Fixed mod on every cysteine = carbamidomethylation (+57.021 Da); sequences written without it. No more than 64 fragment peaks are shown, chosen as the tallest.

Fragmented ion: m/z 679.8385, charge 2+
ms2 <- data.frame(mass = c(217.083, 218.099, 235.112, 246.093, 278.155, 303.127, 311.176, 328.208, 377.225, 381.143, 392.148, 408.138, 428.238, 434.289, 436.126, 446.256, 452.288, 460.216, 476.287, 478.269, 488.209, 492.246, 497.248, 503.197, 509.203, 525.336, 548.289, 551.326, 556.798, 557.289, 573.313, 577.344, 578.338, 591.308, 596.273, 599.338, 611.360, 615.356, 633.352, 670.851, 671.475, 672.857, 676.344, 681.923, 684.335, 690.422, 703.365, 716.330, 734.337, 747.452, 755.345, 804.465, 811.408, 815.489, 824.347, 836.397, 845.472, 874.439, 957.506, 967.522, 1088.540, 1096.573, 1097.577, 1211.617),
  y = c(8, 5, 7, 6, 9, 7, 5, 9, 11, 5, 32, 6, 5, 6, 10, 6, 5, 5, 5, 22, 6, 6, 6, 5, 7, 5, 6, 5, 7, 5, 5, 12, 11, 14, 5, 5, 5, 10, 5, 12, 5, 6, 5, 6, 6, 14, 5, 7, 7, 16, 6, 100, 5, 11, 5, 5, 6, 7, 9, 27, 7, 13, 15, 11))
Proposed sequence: FDEYGGLVTVMK
Chance of being right: 99%
Modifications: none; Error: +2.7 ppm; Explained intensity: 46%; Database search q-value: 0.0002; Observed mass: 1357.662 Da; Order taken from the database: M11-K12
What each peak is: y8 at 804.465; b3 at 392.148; y9 at 967.522; y4 at 478.269; y7 at 747.452; y10 isotope at 1097.577; y6 at 690.422; y10 at 1096.573; y5 at 577.344; y3 at 377.225; y11 at 1211.617; y2 at 278.155; a2 at 235.112

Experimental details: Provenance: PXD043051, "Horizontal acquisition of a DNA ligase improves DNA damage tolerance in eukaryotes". Organism(s): Adineta vaga. Experimental condition: material: whole animal soluble protein extract. The sample was digested using trypsin. The spectra were recorded on timsTOF Pro.